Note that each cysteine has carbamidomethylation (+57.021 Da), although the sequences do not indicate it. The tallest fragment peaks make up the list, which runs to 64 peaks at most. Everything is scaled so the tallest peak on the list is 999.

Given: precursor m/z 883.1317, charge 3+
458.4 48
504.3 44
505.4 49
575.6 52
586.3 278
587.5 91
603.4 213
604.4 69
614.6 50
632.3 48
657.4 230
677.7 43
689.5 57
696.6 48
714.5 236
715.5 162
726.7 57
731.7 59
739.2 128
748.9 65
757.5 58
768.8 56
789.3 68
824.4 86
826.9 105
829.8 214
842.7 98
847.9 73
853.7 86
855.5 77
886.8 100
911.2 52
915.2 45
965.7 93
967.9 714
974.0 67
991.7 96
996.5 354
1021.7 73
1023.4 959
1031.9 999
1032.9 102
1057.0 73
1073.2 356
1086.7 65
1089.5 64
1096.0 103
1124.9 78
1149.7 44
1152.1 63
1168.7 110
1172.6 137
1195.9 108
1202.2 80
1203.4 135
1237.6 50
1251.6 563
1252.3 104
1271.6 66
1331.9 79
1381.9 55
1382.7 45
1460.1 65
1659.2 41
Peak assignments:
586.3 → y5
657.4 → y6
714.5 → y7
1023.4 → y18^2
1195.9 → y21^2
504.3 → b4
603.4 → b5
1381.9 → b12
829.8 → b14^2
967.9 → b16^2
996.5 → b17^2
1031.9 → b18^2
1251.6 → b22^2
965.7 → y17-H2O^2
739.2 → b13-H2O^2
587.5 → y5 iso1
604.4 → b5 iso1
1382.7 → b12 iso1
Potential peptides:
#1 AWFVVPENEPLVLYIYGAPQDVK [fairly confident]
Mods: none
Formula: C128H187N27O34
Monoisotopic mass: 2646.3734 Da
Mass error: -0.0 ppm
Bond coverage: 9 of 22
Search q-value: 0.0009
Source protein: FYVE, RhoGEF and PH domain-containing protein 1 (FGD1, P98174)
Location: 841-863

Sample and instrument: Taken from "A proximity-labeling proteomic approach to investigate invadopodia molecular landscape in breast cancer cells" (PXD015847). The biological material was derived from Homo sapiens. Sample details: strain: MDA-MB-231; material: cells; extract: avidin pulldown of biotinylated proteins. Enzymatic digestion was performed using trypsin. Which instrument? LTQ Orbitrap Velos. Fragment masses are of low resolution, good to about 0.5 m/z.